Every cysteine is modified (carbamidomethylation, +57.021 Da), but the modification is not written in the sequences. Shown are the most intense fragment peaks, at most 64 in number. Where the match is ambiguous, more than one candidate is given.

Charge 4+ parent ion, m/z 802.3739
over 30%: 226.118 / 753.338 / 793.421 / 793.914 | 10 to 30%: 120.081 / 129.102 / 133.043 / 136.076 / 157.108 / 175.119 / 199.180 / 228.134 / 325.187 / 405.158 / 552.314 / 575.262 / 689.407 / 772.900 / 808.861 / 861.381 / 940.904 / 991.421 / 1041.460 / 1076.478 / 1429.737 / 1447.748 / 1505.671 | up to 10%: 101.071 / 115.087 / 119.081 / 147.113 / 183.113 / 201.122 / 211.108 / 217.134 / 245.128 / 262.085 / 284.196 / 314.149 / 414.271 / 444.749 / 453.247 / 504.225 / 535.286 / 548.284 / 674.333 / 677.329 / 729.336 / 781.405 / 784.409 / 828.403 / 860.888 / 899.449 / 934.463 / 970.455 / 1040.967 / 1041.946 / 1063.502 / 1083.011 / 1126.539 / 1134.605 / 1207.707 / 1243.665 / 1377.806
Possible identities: {"LNPQVPFCVAVTCSQPCNAEEKEQCLK": 0.99}
Modified residues: only the fixed ones | Formula: C134H216N38O45S4 | Explained intensity: 44% | Bonds covered: 15 of 26 | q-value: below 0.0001 | Protein's organism: Mus musculus | Order not shown by the fragments: L1-N2, P6-V9, S14-Q15, P16-A19, E21-K22, Q24-L26
Peak identities: y12²⁺ at 753.338; b3 at 325.187; b5 at 552.314; y16²⁺ at 991.421; b2 at 228.134; y12 at 1505.671; y1-H2O at 129.102; int(PFC) at 405.158; y17²⁺+i at 1041.460; int(PFCVA) at 575.262; C(cam) immonium at 133.043; F immonium at 120.081; y13-NH3²⁺ at 808.861; y15²⁺ at 940.904; y18²⁺ at 1076.478; b5-NH3 at 535.286; y1 at 147.113; int(PFCVAV) at 674.333; y17²⁺ at 1040.967; y14²⁺ at 860.888; int(PQVPFC) at 729.336; int(VPFC) at 504.225; b2-NH3 at 211.108; y5 at 677.329; Q immonium at 101.071; y7 at 934.463; b4 at 453.247; y4 at 548.284; y8 at 1063.502

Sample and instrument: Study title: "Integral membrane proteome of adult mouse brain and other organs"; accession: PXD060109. The material is from Mus musculus. Sample details: genotype: wild type; material: intestine; extract: integral membrane fraction (carbonate-extracted); time: adult. Digested with trypsin.